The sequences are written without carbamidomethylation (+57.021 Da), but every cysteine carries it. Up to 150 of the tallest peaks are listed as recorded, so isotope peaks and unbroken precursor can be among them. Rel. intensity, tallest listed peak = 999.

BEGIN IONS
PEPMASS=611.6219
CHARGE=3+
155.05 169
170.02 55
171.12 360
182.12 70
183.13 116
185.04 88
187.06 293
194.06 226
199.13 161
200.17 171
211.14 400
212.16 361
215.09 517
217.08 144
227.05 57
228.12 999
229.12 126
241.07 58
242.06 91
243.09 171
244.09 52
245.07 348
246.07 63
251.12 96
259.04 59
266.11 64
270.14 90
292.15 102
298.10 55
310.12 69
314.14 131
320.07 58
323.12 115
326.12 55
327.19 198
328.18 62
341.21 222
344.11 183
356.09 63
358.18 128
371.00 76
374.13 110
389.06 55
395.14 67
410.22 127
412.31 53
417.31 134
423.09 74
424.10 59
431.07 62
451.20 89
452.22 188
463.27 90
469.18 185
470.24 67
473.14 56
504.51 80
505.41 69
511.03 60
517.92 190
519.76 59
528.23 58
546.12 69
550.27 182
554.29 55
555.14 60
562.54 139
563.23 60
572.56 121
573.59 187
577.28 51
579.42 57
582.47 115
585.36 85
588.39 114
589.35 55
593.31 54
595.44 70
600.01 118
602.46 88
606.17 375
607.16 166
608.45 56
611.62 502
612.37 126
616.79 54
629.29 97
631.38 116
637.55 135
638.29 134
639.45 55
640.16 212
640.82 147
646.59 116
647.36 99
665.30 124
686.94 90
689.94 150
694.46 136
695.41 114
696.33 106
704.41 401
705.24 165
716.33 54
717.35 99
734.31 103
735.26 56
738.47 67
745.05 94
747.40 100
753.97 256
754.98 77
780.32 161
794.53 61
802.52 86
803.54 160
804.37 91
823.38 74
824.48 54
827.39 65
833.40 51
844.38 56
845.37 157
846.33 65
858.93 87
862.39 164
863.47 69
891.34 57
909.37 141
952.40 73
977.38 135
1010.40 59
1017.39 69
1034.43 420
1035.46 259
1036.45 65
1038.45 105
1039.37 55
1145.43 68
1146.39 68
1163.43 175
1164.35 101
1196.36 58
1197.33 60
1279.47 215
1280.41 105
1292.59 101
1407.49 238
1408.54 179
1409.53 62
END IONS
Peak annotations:
155.05  y1
171.12  y3^2
194.06  y2-H2O
200.17  a2
211.14  b2-NH3
212.16  y2
228.12  b2
310.12  b3-NH3
323.12  y3-H2O
327.19  b3
341.21  y3
451.20  y4-H2O
452.22  y4-NH3
469.18  y4
470.24  y4+i
517.92  y9^2
550.27  b10^2
582.47  y10^2
704.41  y12^2
716.33  y6-H2O
717.35  y6-NH3
734.31  y6
735.26  y6+i
753.97  y13^2
802.52  b14-H2O^2
803.54  y14^2
844.38  y7-H2O
845.37  y7-NH3
846.33  y7-NH3+i
862.39  y7
863.47  y7+i
977.38  y8
1017.39  y9-NH3
1034.43  y9
1035.46  y9+i
1145.43  y10-H2O
1163.43  y10
1164.35  y10+i
1292.59  y11
1407.49  y12
1408.54  y12+i
Peptide candidates:
1) VQVVDEEGDQQHQEGK[+8.0142] | 0.99
Modifications: a heavy SILAC label on K16; Molecular formula: C68[13C]6H117N21[15N]2O31; Monoisotopic mass: 1831.8428 Da; Share of listed intensity explained: 40%; Source protein: Transcription factor Sp3 (SP3, Q02447); Observed mass: 1831.844 Da; Stretches of unproven order: V1-Q2, Q11-H12

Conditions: Species: Homo sapiens. Instrument: Orbitrap Fusion. Low-resolution MS/MS; allow 0.5 m/z on fragment masses.